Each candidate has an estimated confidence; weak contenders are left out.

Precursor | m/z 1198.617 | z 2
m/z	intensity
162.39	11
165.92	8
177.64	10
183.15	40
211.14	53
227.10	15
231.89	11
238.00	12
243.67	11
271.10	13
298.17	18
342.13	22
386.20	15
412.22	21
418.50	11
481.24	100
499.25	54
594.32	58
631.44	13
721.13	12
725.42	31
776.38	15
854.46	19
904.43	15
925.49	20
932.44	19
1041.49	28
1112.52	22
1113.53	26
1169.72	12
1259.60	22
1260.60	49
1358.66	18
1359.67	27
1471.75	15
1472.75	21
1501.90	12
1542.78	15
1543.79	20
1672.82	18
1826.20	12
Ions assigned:
m/z 183.15: a2
m/z 211.14: b2
m/z 298.17: b3
m/z 412.22: b4
m/z 481.24: b5-H2O
m/z 499.25: b5
m/z 594.32: b6-H2O
m/z 725.42: b7
m/z 776.38: y7
m/z 854.46: b8
m/z 904.43: y8
m/z 925.49: b9
m/z 1041.49: y9
m/z 1112.52: y10
m/z 1113.53: y10 iso1
m/z 1259.60: y11
m/z 1358.66: y12
m/z 1359.67: y12 iso1
m/z 1471.75: y13
m/z 1472.75: y13 iso1
m/z 1542.78: y14
m/z 1543.79: y14 iso1
Proposed sequence: (+26)-LASNSLLEALVFAHQASENIDK, 0.90
Theoretical neutral mass: 2395.2383 Da
Bond coverage: 13 of 21
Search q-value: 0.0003
Source protein: L-aspartate oxidase (Fjoh_4056, A5FCK2)
Residues: 380-401
Organism: Flavobacterium johnsoniae

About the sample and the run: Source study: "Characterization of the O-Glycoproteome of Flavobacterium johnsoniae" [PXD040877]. The material is from Flavobacterium johnsoniae UW101. Sample conditions: strain: UW101; material: soluble fraction; extract: SDS-PAGE gel bands, trypsin digest. The enzyme used for digestion was trypsin. The experiment used Orbitrap Fusion Lumos as its mass spectrometer.